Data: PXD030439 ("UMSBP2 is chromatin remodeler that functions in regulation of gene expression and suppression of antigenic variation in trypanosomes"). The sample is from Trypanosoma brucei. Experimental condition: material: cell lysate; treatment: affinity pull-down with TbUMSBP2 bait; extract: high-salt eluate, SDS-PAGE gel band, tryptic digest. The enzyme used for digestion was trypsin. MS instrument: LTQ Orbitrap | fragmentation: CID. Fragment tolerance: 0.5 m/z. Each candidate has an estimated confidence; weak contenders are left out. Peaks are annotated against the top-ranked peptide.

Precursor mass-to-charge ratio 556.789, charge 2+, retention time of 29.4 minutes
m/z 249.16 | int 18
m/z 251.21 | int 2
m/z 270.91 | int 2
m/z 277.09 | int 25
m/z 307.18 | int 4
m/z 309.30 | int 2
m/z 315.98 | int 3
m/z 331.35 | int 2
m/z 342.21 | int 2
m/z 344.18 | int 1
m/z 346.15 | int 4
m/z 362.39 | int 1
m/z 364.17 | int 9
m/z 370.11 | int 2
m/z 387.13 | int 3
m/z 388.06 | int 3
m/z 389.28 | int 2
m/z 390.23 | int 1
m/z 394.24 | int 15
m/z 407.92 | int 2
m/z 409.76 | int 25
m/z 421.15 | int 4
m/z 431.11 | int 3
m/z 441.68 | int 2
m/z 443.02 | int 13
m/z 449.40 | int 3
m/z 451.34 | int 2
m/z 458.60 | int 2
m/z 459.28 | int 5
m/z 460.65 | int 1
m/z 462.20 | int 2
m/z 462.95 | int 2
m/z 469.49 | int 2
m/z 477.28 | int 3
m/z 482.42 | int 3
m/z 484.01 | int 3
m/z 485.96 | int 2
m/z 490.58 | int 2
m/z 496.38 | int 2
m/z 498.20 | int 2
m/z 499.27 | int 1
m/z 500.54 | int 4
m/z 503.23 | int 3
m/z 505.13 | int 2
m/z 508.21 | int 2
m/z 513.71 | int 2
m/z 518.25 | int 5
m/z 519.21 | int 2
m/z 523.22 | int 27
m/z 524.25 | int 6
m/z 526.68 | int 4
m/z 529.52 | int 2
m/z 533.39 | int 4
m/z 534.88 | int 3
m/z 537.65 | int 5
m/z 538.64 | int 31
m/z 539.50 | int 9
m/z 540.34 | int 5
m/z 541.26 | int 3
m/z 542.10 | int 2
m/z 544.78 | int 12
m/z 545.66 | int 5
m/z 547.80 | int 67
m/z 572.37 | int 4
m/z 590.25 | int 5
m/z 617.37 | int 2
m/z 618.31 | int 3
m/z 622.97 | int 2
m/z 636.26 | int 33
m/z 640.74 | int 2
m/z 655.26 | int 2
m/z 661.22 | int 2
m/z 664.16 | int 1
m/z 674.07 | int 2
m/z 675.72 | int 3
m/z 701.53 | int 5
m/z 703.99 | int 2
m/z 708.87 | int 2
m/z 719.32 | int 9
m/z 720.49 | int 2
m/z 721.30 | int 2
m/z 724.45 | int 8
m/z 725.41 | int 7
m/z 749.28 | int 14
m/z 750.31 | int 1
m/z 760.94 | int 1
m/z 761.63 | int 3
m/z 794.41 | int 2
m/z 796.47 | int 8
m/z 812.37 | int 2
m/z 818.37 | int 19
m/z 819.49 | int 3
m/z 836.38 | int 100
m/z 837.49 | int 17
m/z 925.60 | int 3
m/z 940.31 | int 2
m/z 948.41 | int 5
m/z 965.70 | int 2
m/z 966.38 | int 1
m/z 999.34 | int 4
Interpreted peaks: {"836.38": "y7", "547.80": "precursor-H2O 2+", "636.26": "y5", "523.22": "y4", "277.09": "b2", "409.76": "y7-H2O 2+", "818.37": "y7-H2O", "249.16": "a2", "837.49": "y7 M+1", "394.24": "y3", "749.28": "y6", "719.32": "b6", "364.17": "b3", "524.25": "y4 M+1", "459.28": "b4-H2O", "590.25": "b5", "948.41": "b8-H2O", "572.37": "b5-H2O", "346.15": "b3-H2O", "307.18": "y2", "618.31": "y5-H2O", "819.49": "y7-H2O M+1", "477.28": "b4", "505.13": "y4-H2O", "720.49": "b6 M+1", "750.31": "y6 M+1"}
Leading candidate: LYSLLESC(cam)K
How sure: almost certain
Alternative assignments: n/a
Bond coverage: 6 of 8; Protein: Aminopeptidase P1, putative (Tb03.30P12.1110, Q57ZA2); Residues: 283-291